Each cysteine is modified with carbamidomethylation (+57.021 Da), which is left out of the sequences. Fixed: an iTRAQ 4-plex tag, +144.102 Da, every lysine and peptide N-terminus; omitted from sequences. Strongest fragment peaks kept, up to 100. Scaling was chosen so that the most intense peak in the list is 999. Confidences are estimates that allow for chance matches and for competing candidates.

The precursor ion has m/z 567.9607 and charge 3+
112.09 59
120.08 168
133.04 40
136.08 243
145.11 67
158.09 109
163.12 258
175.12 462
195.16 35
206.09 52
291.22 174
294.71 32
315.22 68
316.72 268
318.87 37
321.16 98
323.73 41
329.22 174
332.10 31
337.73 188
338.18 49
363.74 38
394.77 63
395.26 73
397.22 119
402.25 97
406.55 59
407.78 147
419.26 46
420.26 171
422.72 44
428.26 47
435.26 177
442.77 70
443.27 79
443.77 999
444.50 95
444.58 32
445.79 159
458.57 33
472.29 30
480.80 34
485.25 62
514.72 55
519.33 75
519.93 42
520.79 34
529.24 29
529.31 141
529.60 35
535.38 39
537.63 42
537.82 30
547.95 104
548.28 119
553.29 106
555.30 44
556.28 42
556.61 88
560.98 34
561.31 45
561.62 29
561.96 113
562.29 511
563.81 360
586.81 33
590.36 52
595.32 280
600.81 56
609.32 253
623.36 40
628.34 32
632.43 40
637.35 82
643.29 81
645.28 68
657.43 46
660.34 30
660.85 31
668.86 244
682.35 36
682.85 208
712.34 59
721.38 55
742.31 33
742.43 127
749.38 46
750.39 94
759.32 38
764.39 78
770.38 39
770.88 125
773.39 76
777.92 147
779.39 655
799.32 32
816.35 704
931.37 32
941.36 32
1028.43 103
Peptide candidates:
* KTRPDGNCFYR, probability 0.99
Mods: only the fixed ones; Error: -3.4 ppm; Bond coverage: 9 of 10; Protein match: Ubiquitin thioesterase OTUB1 (OTUB1, Q96FW1); Residues: 84-94; Taxon: Homo sapiens; Observed mass: 1700.860 Da; Order not fixed by the main ion series: T2-R3
What each peak is: [(112.09, "Imm-R-NH3"), (120.08, "Imm-F"), (133.04, "Imm-C(cam)"), (136.08, "Imm-Y"), (145.11, "tag ion"), (158.09, "y1-NH3"), (175.12, "y1"), (321.16, "y2-NH3"), (329.22, "b3-NH3++"), (332.10, "int(GNC)"), (337.73, "b3++"), (338.18, "y2"), (435.26, "b5-NH3++"), (443.77, "b5++"), (472.29, "b6++"), (485.25, "y3"), (514.72, "y8++"), (520.79, "b7-NH3++"), (529.31, "b7++"), (561.96, "precursor-H2O+++"), (562.29, "precursor-NH3+++"), (600.81, "b8-NH3++"), (609.32, "b8++"), (643.29, "y10++"), (645.28, "y4"), (657.43, "b3-NH3"), (682.85, "b9++"), (742.31, "y5-NH3"), (759.32, "y5"), (764.39, "b10++"), (799.32, "y6-NH3"), (816.35, "y6"), (931.37, "y7"), (1028.43, "y8")]

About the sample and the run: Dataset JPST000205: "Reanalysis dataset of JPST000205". Organism: Homo sapiens. Conditions of this sample: strain: HCT116; material: cells; health: colorectal cancer; itraq mix: metastatic clone (116, 117) vs non-metastatic parent clone (114, 115). Protease: trypsin. The measurements were made on LTQ Orbitrap Velos.